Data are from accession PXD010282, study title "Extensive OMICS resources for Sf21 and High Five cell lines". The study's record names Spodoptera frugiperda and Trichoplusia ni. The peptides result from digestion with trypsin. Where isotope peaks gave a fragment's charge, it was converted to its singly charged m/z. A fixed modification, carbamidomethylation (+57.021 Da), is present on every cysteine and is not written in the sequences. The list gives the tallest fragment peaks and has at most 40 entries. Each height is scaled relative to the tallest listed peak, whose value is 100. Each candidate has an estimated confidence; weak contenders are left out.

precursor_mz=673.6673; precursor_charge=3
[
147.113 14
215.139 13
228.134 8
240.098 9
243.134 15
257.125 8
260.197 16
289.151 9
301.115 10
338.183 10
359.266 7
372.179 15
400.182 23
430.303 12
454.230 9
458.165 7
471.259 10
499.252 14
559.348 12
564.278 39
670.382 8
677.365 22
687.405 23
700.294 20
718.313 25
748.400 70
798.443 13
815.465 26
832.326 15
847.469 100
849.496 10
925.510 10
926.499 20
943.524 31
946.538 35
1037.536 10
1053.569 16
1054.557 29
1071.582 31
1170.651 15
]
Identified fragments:
147.113	y1
260.197	y2
359.266	y3
430.303	y4
559.348	y5
687.405	y6
815.465	y7
943.524	y8
1071.582	y9
1170.651	y10
243.134	b2
372.179	b3
718.313	b6
670.382	y6-NH3
798.443	y7-NH3
925.510	y8-H2O
926.499	y8-NH3
1053.569	y9-H2O
1054.557	y9-NH3
700.294	b6-H2O
832.326	b7-NH3
215.139	a2
228.134	int(VQ)
257.125	int(QQ)
Plausible peptides:
1. IEEMNTMVQQQQEAVIK (prob. 0.99)
Chemical formula: C84H143N23O30S2
Calculated mass: 2017.9813 Da
Intensity explained: 51%
Cleavages seen: 13 of 16
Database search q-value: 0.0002
Protein's organism: Trichoplusia ni
Neutral mass: 2017.980 Da
Residues whose order the peaks leave open: I1-E2, M4-T6